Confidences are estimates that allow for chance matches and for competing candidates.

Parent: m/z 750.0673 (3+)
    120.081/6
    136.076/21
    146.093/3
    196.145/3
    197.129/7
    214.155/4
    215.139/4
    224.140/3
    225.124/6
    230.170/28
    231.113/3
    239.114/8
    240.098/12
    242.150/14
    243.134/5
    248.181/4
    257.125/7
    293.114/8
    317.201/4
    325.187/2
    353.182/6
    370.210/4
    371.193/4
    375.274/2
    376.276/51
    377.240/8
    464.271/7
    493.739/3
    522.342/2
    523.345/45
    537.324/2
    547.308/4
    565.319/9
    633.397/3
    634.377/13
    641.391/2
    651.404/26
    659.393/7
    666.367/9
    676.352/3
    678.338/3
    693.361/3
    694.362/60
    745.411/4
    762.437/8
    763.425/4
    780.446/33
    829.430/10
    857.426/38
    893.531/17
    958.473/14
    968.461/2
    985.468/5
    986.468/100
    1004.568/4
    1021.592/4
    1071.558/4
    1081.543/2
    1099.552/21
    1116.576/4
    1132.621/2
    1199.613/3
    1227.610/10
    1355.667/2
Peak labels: 376.276 = y1 | 523.345 = y2 | 651.404 = y3 | 780.446 = y4 | 893.531 = y5 | 1021.592 = y6 | 377.240 = b1 | 464.271 = b2 | 565.319 = b3 | 694.362 = b4 | 857.426 = b5 | 986.468 = b6 | 1099.552 = b7 | 1227.610 = b8 | 1355.667 = b9 | 633.397 = y3-H2O | 634.377 = y3-NH3 | 762.437 = y4-H2O | 763.425 = y4-NH3 | 1004.568 = y6-NH3 | 1132.621 = y7-NH3 | 547.308 = b3-H2O | 676.352 = b4-H2O | 968.461 = b6-H2O | 1081.543 = b7-H2O | 537.324 = a3 | 666.367 = a4 | 829.430 = a5 | 958.473 = a6 | 1071.558 = a7 | 1199.613 = a8 | 214.155 = int LQ-CO | 215.139 = int EL-CO | 225.124 = int EL-H2O | 242.150 = int LQ | 243.134 = int EL | 257.125 = int QQ | 293.114 = int EY | 353.182 = int ELQ-H2O | 370.210 = int LQQ | 371.193 = int ELQ | 120.081 = immonium F | 136.076 = immonium Y | 230.170 = whole tag
Call: [+229.1629]-FSTEYELQQLEQFK[+229.1629] (almost certain)
PTMs: a TMT 6/10/11-plex tag on the N-terminus and a TMT 6/10/11-plex tag on K14 | Formula: C98[13C]8H160N20[15N]2O31 | Calculated monoisotopic mass: 2247.1829 Da | Share of listed intensity explained: 88% | Backbone bonds with an ion: 13 of 13 | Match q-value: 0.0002 | Protein: Aminopeptidase N (ANPEP, P15144) | Residues: 909-922 | Neutral mass: 2247.180 Da

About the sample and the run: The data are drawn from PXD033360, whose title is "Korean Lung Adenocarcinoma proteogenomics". The biological material was derived from Homo sapiens. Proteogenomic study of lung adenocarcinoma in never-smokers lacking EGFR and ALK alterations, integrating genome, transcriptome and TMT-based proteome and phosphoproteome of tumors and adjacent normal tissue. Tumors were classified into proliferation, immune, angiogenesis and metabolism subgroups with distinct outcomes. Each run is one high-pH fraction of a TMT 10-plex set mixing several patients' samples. Proteins were digested with trypsin. For these measurements the instrument was Q Exactive and fragmentation was done by HCD.